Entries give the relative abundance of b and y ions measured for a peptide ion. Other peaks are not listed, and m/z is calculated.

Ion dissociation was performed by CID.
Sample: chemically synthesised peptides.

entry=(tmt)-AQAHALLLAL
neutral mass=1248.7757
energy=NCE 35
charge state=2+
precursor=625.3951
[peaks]
- 354.703:6 [b5^2+]
- 411.266:26 [y8^2+]
- 429.307:1 [y4]
- 467.787:92 [b7^2+]
- 524.329:93 [b8^2+]
- 559.848:100 [b9^2+]
- 637.362:2 [b4]
- 708.399:2 [b5]
- 821.524:4 [y8]
- 934.567:3 [b7]

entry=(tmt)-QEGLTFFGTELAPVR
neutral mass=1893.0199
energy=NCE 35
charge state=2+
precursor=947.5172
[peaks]
- 358.229:36 [b1]
- 371.240:21 [y3]
- 442.277:13 [y4]
- 487.271:62 [b2]
- 544.293:41 [b3]
- 555.361:59 [y5]
- 568.809:1 [y10^2+]
- 619.332:2 [y11^2+]
- 657.377:52 [b4]
- 675.874:2 [y12^2+]
- 684.404:11 [y6]
- 758.425:46 [b5]
- 768.906:1 [y14^2+]
- 785.452:11 [y7]
- 842.473:50 [y8]
- 905.493:48 [b6]
- 989.541:53 [y9]
- 1052.561:39 [b7]
- 1109.583:12 [b8]
- 1136.610:53 [y10]
- 1210.631:11 [b9]
- 1237.658:80 [y11]
- 1339.673:47 [b10]
- 1350.742:16 [y12]
- 1407.763:100 [y13]
- 1452.757:33 [b11]
- 1523.794:52 [b12]
- 1536.806:60 [y14]
- 1620.847:2 [b13]
- 1719.916:19 [b14]

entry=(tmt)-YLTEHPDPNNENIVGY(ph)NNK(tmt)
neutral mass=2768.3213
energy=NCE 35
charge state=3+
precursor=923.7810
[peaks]
- 376.276:16 [y1]
- 393.234:6 [b1]
- 437.237:7 [b5^2+]
- 485.763:1 [b6^2+]
- 490.319:6 [y2]
- 502.244:3 [y6^2+]
- 506.318:5 [b2]
- 543.277:57 [b7^2+]
- 558.786:2 [y7^2+]
- 591.803:3 [b8^2+]
- 604.362:14 [y3]
- 607.365:6 [b3]
- 648.825:11 [b9^2+]
- 680.329:2 [y9^2+]
- 705.846:19 [b10^2+]
- 736.408:37 [b4]
- 737.350:11 [y10^2+]
- 770.367:31 [b11^2+]
- 794.372:5 [y11^2+]
- 827.389:43 [b12^2+]
- 842.898:87 [y12^2+]
- 847.391:15 [y4]
- 873.467:82 [b5]
- 883.931:74 [b13^2+]
- 900.412:11 [y13^2+]
- 904.413:95 [y5]
- 933.465:15 [b14^2+]
- 948.938:34 [y14^2+]
- 961.976:12 [b15^2+]
- 970.520:3 [b6]
- 1003.481:77 [y6]
- 1017.468:7 [y15^2+]
- 1083.491:8 [b16^2+]
- 1085.547:100 [b7]
- 1116.565:18 [y7]
- 1132.513:8 [y17^2+]
- 1140.512:7 [b17^2+]
- 1189.055:3 [y18^2+]
- 1197.534:8 [b18^2+]
- 1230.608:17 [y8]
- 1296.642:4 [b9]
- 1359.651:3 [y9]
- 1410.685:2 [b10]
- 1473.694:4 [y10]
- 1587.737:2 [y11]
- 1684.789:9 [y12]
- 1766.855:1 [b13]

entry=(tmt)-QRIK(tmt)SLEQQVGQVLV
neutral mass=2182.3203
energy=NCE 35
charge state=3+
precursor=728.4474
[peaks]
- 231.170:2 [y2]
- 657.419:13 [b7^2+]
- 785.477:21 [b9^2+]
- 835.506:21 [y13^2+]
- 863.522:17 [b11^2+]
- 913.557:9 [y14^2+]
- 927.552:100 [b12^2+]
- 977.086:83 [b13^2+]
- 1033.628:11 [b14^2+]

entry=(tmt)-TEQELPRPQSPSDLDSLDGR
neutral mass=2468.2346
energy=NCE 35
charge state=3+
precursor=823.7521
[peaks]
- 232.140:9 [y2]
- 331.218:5 [b1]
- 460.251:15 [y4]
- 547.283:75 [y5]
- 588.319:9 [b3]
- 645.302:2 [y12^2+]
- 654.859:5 [b9^2+]
- 662.310:4 [y6]
- 717.362:62 [b4]
- 746.901:2 [b11^2+]
- 771.879:4 [y14^2+]
- 775.394:55 [y7]
- 790.418:7 [b12^2+]
- 830.446:22 [b5]
- 847.931:82 [b13^2+]
- 876.947:40 [y16^2+]
- 890.421:4 [y8]
- 904.473:2 [b14^2+]
- 927.498:2 [b6]
- 961.987:98 [b15^2+]
- 977.453:2 [y9]
- 1005.503:15 [b16^2+]
- 1062.045:7 [b17^2+]
- 1074.506:13 [y10]
- 1083.600:5 [b7]
- 1119.558:100 [b18^2+]
- 1148.069:11 [b19^2+]
- 1161.538:5 [y11]
- 1386.650:11 [y13]

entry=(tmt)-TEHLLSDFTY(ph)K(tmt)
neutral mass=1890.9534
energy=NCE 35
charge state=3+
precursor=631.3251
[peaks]
- 299.163:15 [b3^2+]
- 331.218:2 [b1]
- 355.705:39 [b4^2+]
- 360.680:12 [y3^2+]
- 376.276:41 [y1]
- 412.247:19 [b5^2+]
- 434.214:24 [y4^2+]
- 455.763:17 [b6^2+]
- 460.260:8 [b2]
- 491.728:4 [y5^2+]
- 513.277:70 [b7^2+]
- 535.244:5 [y6^2+]
- 586.811:25 [b8^2+]
- 591.786:20 [y7^2+]
- 597.319:30 [b3]
- 619.305:100 [y2]
- 648.328:4 [y8^2+]
- 710.403:18 [b4]
- 716.857:4 [y9^2+]
- 720.353:42 [y3]
- 758.850:6 [b10^2+]
- 823.488:17 [b5]
- 867.422:32 [y4]
- 910.520:4 [b6]
- 982.448:10 [y5]
- 1025.547:12 [b7]
- 1069.480:15 [y6]
- 1172.615:2 [b8]
- 1182.565:2 [y7]

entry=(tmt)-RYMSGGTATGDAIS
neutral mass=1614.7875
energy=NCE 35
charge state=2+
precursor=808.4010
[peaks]
- 386.271:1 [b1]
- 491.753:2 [b7^2+]
- 527.271:3 [b8^2+]
- 549.335:1 [b2]
- 563.267:1 [y6]
- 577.795:4 [b9^2+]
- 606.306:4 [b10^2+]
- 663.819:85 [b11^2+]
- 680.375:3 [b3]
- 699.338:100 [b12^2+]
- 755.880:74 [b13^2+]
- 767.407:2 [b4]
- 881.450:1 [b6]
- 982.498:2 [b7]
- 1053.535:4 [b8]
- 1154.583:2 [b9]
- 1326.631:2 [b11]
- 1397.668:4 [b12]

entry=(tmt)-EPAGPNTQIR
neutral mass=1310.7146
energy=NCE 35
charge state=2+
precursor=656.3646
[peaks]
- 359.213:45 [b1]
- 456.266:2 [b2]
- 477.262:4 [y9^2+]
- 517.309:2 [y4]
- 527.303:8 [b3]
- 584.324:9 [b4]
- 728.405:5 [y6]
- 785.426:8 [y7]
- 795.420:5 [b6]
- 856.464:4 [y8]
- 896.468:2 [b7]
- 953.516:100 [y9]
- 1024.526:6 [b8]
- 1137.610:6 [b9]